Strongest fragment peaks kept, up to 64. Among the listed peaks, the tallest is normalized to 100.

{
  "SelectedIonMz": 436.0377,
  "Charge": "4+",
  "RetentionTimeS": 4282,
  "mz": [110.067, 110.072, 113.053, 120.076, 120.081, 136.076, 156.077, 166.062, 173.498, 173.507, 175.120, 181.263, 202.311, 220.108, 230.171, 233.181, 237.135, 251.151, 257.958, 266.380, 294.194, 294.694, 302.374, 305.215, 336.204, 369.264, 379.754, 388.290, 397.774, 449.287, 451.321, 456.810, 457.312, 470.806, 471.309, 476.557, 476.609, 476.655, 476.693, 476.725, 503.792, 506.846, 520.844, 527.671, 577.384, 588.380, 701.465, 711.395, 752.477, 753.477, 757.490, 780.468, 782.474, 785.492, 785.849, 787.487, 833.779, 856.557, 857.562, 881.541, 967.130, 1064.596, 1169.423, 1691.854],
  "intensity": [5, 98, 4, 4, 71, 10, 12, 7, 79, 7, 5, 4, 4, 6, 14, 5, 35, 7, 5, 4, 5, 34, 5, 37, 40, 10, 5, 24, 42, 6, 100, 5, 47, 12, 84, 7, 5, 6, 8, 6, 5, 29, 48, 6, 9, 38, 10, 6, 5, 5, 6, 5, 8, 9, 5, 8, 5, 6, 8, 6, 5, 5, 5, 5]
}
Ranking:
#1 [+304.2071]-K[+304.2071]GFVLHK[+304.2071] | 0.99
Modifications: a TMTpro tag on the N-terminus, a TMTpro tag on K1 and a TMTpro tag on K7; Elemental formula: C64[13C]21H140N14[15N]6O17; Precursor error: -0.9 ppm; Matched intensity: 53%; Bond coverage: 6 of 6; From protein: SERPINE1 mRNA-binding protein 1 (Serbp1, Q9CY58); Location: 320-326; Observed mass: 1740.122 Da
Fragment assignments:
immonium H 110.07
immonium F 120.08
int(LH) 251.15
y2++ 294.69
tag ion 305.22
b1++ 369.26
b2++ 397.77
y1+ 451.32
b3++ 471.31
b4++ 520.84
b5++ 577.38
y2+ 588.38
y3+ 701.47

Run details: organism=Mus musculus. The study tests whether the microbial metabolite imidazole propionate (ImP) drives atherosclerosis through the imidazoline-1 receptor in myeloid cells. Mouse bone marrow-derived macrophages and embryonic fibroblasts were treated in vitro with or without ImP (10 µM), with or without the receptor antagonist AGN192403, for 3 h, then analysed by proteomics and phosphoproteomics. Proteolytic enzyme: trypsin. The peptide ions were fragmented by HCD; the mass spectrometer was Orbitrap Fusion.